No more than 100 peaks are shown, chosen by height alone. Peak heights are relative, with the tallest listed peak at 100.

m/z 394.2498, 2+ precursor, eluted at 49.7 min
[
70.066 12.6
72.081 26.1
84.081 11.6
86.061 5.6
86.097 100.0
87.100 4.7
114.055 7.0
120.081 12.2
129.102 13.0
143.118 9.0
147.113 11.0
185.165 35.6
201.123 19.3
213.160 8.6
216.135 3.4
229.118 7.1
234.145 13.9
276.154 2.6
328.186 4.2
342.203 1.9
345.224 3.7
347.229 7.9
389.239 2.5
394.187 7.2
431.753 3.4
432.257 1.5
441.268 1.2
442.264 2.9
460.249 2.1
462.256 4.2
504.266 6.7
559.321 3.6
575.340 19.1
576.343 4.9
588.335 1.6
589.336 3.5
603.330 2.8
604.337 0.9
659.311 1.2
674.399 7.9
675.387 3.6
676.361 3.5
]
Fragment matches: 147.113 y1 +K, 234.145 y2 +S, 347.229 y3 +I, 462.256 y4 +D, 575.340 y5 +I, 213.160 b2 +VI, 441.268 b4 +ID, 129.102 y1-H2O, 216.135 y2-H2O, 185.165 a2, 201.123 int IS, 229.118 int ID, 342.203 int IID, 72.081 immonium V, 84.081 immonium K-NH3, 86.097 immonium L/I, 87.100 immonium L/I isotope, 576.343 y5 isotope
Suggested sequence: VIIDISK
Confidence: fairly confident
Formula: C36H66N8O11; Share of listed intensity explained: 72%; Bonds covered: 5 of 6; Precursor neutral mass: 786.485 Da; Residues the ladder does not order: V1-I2

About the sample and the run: The sample was taken from Mus musculus. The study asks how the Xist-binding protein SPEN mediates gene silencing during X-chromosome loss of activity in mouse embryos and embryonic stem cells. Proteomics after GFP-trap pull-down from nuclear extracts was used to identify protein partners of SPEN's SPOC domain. Sample details: material: nuclear extract; extract: GFP-trap immunoprecipitate. Digest: trypsin. The instrument was Q Exactive HF-X, and the fragmentation method was HCD.